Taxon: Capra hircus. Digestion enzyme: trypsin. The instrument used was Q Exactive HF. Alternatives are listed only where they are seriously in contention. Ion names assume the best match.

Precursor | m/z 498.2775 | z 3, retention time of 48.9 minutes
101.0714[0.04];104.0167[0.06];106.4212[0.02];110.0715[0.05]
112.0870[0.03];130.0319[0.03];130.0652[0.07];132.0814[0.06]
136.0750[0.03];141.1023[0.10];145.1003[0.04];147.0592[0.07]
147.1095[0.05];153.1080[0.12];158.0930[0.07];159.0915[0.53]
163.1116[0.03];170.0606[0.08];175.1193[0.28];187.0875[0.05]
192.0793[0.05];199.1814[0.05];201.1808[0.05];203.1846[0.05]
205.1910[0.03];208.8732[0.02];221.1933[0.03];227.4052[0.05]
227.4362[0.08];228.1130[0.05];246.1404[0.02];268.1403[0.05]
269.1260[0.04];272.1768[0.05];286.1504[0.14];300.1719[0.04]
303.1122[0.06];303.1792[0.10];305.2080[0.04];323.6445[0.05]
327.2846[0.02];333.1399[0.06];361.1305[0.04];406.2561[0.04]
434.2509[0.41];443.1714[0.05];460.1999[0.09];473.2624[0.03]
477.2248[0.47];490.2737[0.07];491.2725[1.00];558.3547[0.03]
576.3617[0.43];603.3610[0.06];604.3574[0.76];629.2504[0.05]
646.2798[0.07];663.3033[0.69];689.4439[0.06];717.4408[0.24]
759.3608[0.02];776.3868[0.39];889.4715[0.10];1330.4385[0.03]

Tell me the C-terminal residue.
Arginine [R].

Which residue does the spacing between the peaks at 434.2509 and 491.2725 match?
Delta = 57.0216; match: glycine (G) (residue mass 57.0215).

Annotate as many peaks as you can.
Q immonium at 101.07; R-NH3 immonium at 112.09; y1-NH3 at 158.09; W immonium at 159.09; y1 at 175.12; int(LW-CO) at 272.18; y2-NH3 at 286.15; int(LW) at 300.17; int(C(pam)Q) at 303.11; y2 at 303.18; y4-NH3++ at 323.64; int(WC(pam)-CO) at 333.14; int(WC(pam)) at 361.13; a1 at 406.26; b1 at 434.25; y3-NH3 at 460.20; b2-H2O at 473.26; y3 at 477.22; b2 at 491.27; a3 at 576.36; b3 at 604.36; y4-NH3 at 646.28; y4 at 663.30; b4 at 717.44; y5-NH3 at 759.36; y5 at 776.39; y6 at 889.47

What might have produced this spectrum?
(itraq8)-EGLLLWC(pam)QR, fairly high, 90%

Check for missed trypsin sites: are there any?
No missed cleavages.

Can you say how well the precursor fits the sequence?
Theoretical m/z 498.2798; mass error -4.6 ppm.

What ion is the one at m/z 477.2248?
The peak at m/z 477.2248 is the ion y3, which here means the last 3 residues (CQR), charge 1+.